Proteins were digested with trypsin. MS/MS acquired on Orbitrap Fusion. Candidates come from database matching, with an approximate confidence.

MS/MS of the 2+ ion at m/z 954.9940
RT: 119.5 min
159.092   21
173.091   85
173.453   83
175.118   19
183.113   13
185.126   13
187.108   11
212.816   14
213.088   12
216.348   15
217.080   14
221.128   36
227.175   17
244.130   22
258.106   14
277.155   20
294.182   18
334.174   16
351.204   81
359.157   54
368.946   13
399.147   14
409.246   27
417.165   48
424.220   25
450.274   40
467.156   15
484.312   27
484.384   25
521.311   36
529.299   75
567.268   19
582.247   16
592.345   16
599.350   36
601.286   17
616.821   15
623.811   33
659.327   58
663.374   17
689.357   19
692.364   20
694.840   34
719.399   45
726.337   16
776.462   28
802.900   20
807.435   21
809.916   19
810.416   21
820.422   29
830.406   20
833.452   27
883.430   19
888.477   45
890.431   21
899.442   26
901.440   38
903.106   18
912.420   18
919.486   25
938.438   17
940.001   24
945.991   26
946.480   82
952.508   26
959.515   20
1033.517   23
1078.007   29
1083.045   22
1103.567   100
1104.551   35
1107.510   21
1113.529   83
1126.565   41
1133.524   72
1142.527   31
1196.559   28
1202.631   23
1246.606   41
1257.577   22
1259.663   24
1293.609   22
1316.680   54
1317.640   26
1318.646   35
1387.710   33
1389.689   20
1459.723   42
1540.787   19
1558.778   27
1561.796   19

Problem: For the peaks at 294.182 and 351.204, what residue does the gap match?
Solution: For a gap of 57.022, the match is glycine (G), with residue mass 57.021.

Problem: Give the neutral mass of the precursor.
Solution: 1907.973 Da, found by subtracting 1.00728 from the m/z and multiplying the difference by 2.

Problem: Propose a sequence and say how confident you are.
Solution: {"NELDRVYAGDIAAAVGFK": 0.99}

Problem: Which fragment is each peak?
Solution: 277.155 (y2-NH3); 294.182 (y2); 334.174 (y3-NH3); 351.204 (y3); 450.274 (y4); 521.311 (y5); 567.268 (b10^2); 592.345 (y6); 623.811 (b11^2); 659.327 (b12^2); 663.374 (y7); 694.840 (b13^2); 719.399 (y14^2); 776.462 (y8); 833.452 (y16^2); 890.431 (b7); 945.991 (prec-H2O^2); 946.480 (prec-NH3^2); 1133.524 (b10); 1246.606 (b11); 1317.640 (b12); 1318.646 (b12 iso1); 1459.723 (b14); 1540.787 (b15-H2O); 1558.778 (b15)